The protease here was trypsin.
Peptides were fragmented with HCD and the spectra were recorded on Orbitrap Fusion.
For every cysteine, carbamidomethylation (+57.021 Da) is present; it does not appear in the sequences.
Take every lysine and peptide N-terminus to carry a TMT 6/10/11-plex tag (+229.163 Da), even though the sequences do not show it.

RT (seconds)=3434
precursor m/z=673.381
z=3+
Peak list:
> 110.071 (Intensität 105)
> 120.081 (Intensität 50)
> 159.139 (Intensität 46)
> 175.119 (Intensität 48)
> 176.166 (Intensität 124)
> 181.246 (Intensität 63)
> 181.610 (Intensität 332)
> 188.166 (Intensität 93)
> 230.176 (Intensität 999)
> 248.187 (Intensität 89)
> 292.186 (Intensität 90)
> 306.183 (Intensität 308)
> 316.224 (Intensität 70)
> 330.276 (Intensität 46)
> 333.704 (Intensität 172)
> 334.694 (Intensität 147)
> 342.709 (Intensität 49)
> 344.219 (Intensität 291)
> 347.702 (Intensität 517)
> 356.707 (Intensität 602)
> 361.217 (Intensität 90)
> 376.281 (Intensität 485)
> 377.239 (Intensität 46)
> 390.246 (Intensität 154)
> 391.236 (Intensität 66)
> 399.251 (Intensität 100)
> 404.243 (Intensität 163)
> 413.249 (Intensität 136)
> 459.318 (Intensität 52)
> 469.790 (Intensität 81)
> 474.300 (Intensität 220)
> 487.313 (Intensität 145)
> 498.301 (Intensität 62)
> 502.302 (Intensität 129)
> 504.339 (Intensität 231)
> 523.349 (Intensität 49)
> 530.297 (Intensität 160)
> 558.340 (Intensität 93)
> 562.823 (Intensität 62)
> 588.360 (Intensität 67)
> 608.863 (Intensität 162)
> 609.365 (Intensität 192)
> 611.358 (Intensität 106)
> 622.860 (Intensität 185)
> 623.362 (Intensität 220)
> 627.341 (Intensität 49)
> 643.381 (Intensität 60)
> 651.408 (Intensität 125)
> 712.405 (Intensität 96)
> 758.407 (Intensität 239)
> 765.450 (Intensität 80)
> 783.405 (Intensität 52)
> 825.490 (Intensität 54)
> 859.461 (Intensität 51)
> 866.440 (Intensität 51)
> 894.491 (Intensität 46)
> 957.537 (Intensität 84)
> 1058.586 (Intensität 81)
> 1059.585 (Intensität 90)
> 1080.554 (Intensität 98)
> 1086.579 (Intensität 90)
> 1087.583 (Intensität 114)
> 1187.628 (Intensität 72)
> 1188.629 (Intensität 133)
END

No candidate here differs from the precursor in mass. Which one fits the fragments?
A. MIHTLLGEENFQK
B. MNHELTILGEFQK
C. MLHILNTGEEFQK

Choice A, MIHTLLGEENFQK. Matched b and y ions per candidate: 18 for A, 4 for B and 7 for C.

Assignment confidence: 99%
Assigned peaks: 110.07 = immonium H, 120.08 = immonium F, 306.18 = b3++, 347.70 = b4-H2O++, 356.71 = b4++, 361.22 = b1, 376.28 = y1, 404.24 = b5-H2O++, 413.25 = b5++, 469.79 = b6++, 474.30 = b2, 487.31 = y2-NH3, 498.30 = b7++, 504.34 = y2, 562.82 = b8++, 611.36 = b3, 627.34 = b9++, 651.41 = y3, 712.41 = b4, 765.45 = y4, 825.49 = b5, 894.49 = y5, 1080.55 = y7